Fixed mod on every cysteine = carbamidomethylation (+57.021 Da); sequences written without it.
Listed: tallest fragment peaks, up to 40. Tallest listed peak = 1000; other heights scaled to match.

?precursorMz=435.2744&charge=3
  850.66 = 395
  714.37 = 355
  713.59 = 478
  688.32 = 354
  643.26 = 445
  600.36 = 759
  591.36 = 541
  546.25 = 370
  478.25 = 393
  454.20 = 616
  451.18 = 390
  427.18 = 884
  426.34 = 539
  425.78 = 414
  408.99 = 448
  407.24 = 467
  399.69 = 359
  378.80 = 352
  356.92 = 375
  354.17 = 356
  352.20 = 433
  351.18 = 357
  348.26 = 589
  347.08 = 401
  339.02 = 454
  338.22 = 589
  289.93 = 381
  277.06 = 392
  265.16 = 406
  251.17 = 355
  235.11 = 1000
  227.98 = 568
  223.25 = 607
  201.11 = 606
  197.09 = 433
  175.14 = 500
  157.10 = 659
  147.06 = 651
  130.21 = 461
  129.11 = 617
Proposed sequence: IATAPHIINLLK
Confidence: 99%
Runners-up: none
PTMs: none | Monoisotopic mass: 1302.8024 Da | Residues the ladder does not order: I1-P5, I8-L11
Ions assigned: 129.11 (y1-18); 147.06 (y1); 157.10 (a2); 425.78 (y7^2); 454.20 (b5); 591.36 (b6); 600.36 (y5); 713.59 (y6)

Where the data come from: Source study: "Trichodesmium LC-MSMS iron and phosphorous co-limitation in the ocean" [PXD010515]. Species: Trichodesmium erythraeum IMS101. The sample: strain: IMS101. Digestion enzyme: trypsin. The instrument used was Orbitrap Fusion. Fragments were measured at unit resolution, so match them within 0.5 m/z.